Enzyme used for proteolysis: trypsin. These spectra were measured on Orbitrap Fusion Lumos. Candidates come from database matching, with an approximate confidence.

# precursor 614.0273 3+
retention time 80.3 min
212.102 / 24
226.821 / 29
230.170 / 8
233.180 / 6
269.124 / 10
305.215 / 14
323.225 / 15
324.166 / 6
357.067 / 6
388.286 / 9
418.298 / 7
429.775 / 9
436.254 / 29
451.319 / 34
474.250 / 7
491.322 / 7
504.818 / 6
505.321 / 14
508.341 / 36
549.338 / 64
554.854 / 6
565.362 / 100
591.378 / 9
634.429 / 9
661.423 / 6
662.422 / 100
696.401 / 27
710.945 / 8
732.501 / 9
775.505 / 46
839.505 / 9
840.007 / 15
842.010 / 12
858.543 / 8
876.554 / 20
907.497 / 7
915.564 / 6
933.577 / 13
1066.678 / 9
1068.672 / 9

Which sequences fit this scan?
(tmtpro)-MLIITGPNMGGK(tmtpro)
ID confidence: very high
Other possibilities: -

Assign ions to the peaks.
565.362 = y3, 662.422 = b3, 549.338 = b2, 775.505 = b4, 508.341 = y2, 451.319 = y1, 436.254 = b1, 696.401 = y4, 212.102 = internal-PN, 876.554 = b5, 305.215 = cleaved tag, 933.577 = b6, 269.124 = internal-GPN, 634.429 = a3, 858.543 = b5-H2O, 907.497 = y6, 474.250 = y7-NH3++, 915.564 = b6-H2O

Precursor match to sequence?
Using the theoretical m/z of 614.0275, one obtains an error of -0.4 ppm.

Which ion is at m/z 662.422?
m/z 662.422: b3, the first 3 residues (MLI), charge 1+.

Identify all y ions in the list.
y1, y2, y3, y4 and y6.

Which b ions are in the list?
b1, b2, b3, b4, b5 and b6.